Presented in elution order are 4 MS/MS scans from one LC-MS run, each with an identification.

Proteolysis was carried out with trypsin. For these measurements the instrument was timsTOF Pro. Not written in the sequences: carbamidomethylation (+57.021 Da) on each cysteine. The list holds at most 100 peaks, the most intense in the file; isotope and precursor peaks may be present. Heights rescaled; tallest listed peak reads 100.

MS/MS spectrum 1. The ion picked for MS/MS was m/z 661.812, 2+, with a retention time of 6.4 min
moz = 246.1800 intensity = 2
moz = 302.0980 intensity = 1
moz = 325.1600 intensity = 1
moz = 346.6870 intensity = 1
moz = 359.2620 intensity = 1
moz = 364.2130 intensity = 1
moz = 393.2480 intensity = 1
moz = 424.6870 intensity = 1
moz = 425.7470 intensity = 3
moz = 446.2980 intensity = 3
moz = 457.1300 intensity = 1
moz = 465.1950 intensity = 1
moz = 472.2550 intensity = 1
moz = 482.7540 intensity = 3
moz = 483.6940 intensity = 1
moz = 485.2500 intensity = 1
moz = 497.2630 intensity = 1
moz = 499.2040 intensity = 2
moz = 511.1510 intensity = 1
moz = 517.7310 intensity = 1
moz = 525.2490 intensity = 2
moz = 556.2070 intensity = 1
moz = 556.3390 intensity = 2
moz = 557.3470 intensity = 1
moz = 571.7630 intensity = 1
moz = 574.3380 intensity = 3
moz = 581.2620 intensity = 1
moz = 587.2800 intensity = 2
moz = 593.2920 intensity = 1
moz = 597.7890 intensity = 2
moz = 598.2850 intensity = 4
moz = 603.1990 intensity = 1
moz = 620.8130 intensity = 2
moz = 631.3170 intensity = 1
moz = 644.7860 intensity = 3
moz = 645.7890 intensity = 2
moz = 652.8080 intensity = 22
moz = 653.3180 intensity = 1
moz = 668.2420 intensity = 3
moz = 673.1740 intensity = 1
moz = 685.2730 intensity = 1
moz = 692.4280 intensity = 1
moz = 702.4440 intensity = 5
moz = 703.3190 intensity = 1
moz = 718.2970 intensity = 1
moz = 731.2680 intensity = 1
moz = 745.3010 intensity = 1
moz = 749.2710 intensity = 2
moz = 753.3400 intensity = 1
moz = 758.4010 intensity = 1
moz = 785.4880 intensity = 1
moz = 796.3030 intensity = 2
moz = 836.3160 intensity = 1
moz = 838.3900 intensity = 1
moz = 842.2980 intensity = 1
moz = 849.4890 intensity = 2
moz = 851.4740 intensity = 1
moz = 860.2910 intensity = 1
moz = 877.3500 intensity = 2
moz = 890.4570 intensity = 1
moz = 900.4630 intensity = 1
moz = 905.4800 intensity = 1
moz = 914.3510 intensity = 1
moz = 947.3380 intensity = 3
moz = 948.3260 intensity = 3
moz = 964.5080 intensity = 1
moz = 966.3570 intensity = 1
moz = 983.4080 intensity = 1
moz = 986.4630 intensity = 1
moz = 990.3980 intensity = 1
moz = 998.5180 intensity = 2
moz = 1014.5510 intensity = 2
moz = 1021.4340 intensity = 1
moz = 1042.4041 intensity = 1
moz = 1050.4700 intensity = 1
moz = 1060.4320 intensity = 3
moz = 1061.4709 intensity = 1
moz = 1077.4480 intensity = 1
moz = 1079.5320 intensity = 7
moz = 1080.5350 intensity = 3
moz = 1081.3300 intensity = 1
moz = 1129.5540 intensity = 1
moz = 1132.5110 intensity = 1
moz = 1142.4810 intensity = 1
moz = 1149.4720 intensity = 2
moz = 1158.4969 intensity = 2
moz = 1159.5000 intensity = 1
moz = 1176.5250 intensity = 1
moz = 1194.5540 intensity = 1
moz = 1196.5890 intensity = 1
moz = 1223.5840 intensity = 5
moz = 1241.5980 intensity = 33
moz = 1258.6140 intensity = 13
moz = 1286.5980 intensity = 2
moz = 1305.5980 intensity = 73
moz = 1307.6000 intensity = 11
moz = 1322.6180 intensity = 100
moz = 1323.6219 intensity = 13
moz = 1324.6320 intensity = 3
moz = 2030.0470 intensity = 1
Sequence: QDDDM[Oxidation]KQSIVK (99%)
Intensity explained: 46%
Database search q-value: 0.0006
Fragment matches: y2 246.1800, y3 359.2620, y4 446.2980, y8(2+) 482.7540, y5-18 556.3390, y5-18 M+1 557.3470, y10(2+) 597.7890, prec-18(2+) 652.8080, b6-64 685.2730, y6 702.4440, b6-18 731.2680, b6 749.2710, y7-64 785.4880, y7 849.4890, b7-17 860.2910, b7 877.3500, b8-17 947.3380, y8 964.5080, b9-17 1060.4320, b9 1077.4480, y9 1079.5320, y9 M+1 1080.5350, b10-18 1158.4969, b10-18 M+1 1159.5000, b10 1176.5250, y10 1194.5540, prec 1322.6180, prec M+1 1323.6219, prec M+2 1324.6320

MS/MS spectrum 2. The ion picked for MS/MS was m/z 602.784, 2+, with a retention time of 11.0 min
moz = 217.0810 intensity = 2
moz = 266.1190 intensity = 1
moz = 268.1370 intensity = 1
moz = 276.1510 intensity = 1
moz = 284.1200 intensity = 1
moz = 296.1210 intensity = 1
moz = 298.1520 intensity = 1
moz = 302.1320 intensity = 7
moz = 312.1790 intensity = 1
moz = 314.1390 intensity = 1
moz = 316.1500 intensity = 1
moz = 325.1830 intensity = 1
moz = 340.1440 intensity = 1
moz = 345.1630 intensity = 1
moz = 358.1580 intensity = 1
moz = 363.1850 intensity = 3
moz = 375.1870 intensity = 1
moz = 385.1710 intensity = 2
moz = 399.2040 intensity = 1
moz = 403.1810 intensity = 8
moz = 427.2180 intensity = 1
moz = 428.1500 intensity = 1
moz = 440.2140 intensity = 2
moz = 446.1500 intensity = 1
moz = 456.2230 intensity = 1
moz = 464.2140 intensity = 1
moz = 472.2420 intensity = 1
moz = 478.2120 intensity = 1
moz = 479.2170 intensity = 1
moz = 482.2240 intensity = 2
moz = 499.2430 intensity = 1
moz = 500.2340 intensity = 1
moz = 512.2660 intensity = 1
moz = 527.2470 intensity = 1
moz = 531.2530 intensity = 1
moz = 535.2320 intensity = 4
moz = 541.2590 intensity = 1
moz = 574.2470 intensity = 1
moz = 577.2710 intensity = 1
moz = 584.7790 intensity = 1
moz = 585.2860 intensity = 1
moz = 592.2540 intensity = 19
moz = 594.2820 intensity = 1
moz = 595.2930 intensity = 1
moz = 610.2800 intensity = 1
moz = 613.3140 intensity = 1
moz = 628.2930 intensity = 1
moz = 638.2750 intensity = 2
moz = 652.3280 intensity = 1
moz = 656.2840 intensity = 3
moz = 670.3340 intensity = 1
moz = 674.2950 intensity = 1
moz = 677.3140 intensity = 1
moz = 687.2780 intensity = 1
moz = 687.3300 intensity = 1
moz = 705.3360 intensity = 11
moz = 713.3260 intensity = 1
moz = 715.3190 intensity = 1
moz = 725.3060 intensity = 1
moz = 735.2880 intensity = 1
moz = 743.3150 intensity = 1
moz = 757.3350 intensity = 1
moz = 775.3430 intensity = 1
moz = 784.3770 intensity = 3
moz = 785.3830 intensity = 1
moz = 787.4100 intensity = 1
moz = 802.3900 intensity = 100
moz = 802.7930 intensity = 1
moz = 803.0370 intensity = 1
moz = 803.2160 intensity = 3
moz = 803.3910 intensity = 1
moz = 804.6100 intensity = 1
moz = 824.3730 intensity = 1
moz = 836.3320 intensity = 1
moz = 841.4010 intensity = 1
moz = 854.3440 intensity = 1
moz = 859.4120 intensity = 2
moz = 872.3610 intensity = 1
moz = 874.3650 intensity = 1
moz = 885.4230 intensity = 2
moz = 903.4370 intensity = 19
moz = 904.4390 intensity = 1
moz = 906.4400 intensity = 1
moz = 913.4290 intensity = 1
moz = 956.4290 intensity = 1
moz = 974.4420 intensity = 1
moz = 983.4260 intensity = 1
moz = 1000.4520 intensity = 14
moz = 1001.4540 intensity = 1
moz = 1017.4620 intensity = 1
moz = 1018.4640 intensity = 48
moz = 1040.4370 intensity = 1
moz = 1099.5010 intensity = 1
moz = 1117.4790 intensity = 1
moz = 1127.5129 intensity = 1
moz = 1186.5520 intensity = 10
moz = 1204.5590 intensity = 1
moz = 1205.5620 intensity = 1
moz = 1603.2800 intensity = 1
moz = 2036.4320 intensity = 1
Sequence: SVDTPLGGDSEK (99%)
Intensity explained: 84%
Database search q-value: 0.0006
Fragment matches: internal DT 217.0810, y2 276.1510, b3-18 284.1200, b3 302.1320, internal VDT 316.1500, internal PLGG 325.1830, y3 363.1850, a4 375.1870, b4-18 385.1710, b4 403.1810, internal DTPL 427.2180, internal PLGGD 440.2140, y4 478.2120, y4 M+1 479.2170, b5-18 482.2240, b5 500.2340, internal PLGGDS 527.2470, y5 535.2320, y6-18 574.2470, y6 592.2540, b6 613.3140, b7-18 652.3280, b7 670.3340, y7-18 687.3300, y7 705.3360, y8-18 784.3770, y8-18 M+1 785.3830, y8 802.3900, b9-18 824.3730, y9-18 885.4230, y9 903.4370, y9 M+1 904.4390, y10-18 1000.4520, y10-18 M+1 1001.4540, y10 1018.4640, prec 1204.5590, prec M+1 1205.5620

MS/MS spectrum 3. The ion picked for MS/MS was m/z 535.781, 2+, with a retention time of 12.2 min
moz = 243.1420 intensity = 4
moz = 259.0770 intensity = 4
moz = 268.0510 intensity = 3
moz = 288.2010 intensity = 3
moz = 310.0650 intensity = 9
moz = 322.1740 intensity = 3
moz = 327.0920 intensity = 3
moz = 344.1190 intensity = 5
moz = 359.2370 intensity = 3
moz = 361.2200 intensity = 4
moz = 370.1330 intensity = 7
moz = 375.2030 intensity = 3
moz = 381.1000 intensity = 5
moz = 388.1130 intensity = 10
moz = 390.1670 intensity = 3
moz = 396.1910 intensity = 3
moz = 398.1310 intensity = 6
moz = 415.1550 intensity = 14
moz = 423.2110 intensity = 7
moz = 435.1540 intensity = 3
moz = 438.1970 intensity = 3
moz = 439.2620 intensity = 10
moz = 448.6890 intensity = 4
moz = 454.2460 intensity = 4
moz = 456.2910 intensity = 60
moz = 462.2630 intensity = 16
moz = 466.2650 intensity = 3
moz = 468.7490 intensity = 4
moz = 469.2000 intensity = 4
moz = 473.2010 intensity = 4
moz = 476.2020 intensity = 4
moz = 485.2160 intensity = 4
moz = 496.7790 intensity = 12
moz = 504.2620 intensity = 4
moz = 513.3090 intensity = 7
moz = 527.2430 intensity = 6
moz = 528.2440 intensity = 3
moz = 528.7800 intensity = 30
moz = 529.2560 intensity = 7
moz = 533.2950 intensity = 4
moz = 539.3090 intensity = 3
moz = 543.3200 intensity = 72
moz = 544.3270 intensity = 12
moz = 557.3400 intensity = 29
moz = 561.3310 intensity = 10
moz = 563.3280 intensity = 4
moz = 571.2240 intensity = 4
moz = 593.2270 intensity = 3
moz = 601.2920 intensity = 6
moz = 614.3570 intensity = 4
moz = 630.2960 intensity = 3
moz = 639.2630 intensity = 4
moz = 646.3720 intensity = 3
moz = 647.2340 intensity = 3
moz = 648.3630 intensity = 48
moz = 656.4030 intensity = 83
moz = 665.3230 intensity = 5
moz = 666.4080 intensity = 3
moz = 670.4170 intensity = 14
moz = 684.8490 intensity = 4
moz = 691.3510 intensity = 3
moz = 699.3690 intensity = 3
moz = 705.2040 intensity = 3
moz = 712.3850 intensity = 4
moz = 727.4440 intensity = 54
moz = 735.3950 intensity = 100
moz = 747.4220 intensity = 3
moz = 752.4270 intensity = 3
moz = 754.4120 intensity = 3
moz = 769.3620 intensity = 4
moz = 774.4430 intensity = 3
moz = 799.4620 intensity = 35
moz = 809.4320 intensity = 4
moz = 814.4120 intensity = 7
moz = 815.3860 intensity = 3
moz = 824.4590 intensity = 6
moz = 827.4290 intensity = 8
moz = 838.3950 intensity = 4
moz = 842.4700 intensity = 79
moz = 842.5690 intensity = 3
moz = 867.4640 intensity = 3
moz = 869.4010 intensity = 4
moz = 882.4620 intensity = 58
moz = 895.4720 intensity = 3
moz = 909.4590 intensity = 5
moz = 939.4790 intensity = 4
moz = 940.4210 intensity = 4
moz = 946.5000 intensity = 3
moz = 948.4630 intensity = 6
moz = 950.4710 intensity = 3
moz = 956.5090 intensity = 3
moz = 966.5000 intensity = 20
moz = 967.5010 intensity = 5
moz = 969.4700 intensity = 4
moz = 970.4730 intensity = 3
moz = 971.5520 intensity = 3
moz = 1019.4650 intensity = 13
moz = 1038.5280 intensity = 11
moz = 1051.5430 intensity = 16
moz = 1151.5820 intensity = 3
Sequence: NNDALSPAIR (99%)
Intensity explained: 38%
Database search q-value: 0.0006
Fragment matches: y2 288.2010, b3-17 327.0920, b3 344.1190, y3 359.2370, b4-17 398.1310, b4 415.1550, y4-17 439.2620, y4 456.2910, y5 543.3200, y5 M+1 544.3270, y6 656.4030, y7 727.4440, y8-18 824.4590, y8 842.4700, y9-17 939.4790, y9 956.5090

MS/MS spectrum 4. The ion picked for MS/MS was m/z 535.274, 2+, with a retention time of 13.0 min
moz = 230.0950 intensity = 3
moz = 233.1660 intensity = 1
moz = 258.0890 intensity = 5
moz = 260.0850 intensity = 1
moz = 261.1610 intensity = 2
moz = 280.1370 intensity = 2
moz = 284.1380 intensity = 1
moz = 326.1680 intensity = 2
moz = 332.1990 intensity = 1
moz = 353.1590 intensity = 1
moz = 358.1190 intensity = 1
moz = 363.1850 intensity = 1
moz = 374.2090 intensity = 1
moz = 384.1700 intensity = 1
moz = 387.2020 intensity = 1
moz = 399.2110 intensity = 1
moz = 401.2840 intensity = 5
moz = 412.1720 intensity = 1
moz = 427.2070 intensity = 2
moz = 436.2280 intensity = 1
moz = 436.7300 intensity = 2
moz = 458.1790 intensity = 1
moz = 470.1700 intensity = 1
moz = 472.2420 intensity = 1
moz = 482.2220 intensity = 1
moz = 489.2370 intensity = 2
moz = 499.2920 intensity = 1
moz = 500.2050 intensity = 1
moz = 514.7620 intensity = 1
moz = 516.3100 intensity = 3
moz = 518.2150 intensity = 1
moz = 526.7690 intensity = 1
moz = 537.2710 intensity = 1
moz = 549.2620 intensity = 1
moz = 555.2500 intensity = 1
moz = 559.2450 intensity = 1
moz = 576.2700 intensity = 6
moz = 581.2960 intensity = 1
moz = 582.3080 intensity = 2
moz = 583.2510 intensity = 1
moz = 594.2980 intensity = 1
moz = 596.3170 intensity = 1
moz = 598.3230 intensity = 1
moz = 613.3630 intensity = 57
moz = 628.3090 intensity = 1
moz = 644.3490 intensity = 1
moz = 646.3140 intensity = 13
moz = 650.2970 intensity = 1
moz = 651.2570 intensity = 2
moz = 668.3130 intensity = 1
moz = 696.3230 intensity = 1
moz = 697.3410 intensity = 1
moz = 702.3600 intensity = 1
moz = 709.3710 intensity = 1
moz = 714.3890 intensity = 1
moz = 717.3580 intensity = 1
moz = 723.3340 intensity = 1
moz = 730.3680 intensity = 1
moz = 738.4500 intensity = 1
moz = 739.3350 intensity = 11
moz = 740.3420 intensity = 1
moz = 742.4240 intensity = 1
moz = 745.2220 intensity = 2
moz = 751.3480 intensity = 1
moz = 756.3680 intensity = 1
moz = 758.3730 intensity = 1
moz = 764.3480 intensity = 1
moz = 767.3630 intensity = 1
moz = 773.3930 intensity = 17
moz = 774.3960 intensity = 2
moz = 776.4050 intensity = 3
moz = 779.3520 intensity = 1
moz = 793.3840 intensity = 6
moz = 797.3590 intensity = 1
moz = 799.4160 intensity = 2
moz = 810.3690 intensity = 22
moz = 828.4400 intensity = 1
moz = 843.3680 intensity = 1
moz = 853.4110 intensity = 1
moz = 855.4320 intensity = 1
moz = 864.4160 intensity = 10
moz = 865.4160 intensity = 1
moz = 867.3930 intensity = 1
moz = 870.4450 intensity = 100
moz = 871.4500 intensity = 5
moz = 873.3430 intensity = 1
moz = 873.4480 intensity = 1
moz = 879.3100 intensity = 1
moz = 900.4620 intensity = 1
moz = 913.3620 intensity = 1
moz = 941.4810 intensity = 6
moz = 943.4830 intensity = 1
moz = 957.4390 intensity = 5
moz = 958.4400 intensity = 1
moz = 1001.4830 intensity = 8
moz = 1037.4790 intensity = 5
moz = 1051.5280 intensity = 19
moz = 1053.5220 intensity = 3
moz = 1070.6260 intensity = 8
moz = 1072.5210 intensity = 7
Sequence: QAPCPDIIR (99%)
Intensity explained: 52%
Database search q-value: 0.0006
Fragment matches: internal PC-28 230.0950, internal PC 258.0890, internal PDI 326.1680, y6(2+) 387.2020, y3 401.2840, internal PCPD 470.1700, y4 516.3100, internal PCPDI 583.2510, y5 613.3630, b6-18 651.2570, y6-17 756.3680, y6 773.3930, y6 M+1 774.3960, y7-17 853.4110, y7 870.4450, y7 M+1 871.4500, y8 941.4810